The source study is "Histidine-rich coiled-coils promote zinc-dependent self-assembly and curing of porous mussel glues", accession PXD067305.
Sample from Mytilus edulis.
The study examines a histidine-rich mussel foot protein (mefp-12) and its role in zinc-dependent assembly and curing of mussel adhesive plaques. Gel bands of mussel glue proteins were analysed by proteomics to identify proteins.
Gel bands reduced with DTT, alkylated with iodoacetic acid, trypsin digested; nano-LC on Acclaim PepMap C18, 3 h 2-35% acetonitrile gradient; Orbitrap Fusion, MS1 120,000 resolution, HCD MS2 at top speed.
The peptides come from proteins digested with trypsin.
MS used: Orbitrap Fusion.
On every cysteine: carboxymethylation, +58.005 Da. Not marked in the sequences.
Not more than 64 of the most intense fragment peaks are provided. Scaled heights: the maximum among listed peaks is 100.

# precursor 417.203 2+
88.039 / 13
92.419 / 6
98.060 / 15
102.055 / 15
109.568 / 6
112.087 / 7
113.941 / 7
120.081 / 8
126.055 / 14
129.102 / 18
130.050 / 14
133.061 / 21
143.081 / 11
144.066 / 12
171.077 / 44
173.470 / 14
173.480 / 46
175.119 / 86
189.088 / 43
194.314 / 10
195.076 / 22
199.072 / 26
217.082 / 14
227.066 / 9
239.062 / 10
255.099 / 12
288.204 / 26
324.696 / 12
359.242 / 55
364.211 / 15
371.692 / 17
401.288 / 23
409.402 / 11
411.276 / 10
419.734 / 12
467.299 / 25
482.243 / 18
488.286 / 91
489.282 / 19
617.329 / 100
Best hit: DTEEALR - highly likely, 85%
Chemical formula: C33H56N10O15; Backbone bonds with an ion: 5 of 6; Precursor neutral mass: 832.391 Da; Order not shown by the fragments: D1-T2
Assigned peaks: 175.12: y1 +R, 288.20: y2 +L, 359.24: y3 +A, 488.29: y4 +E, 617.33: y5 +E, 217.08: b2 +DT, 199.07: b2-H2O, 88.04: a1, 189.09: a2, 102.06: immonium E, 112.09: immonium R-NH3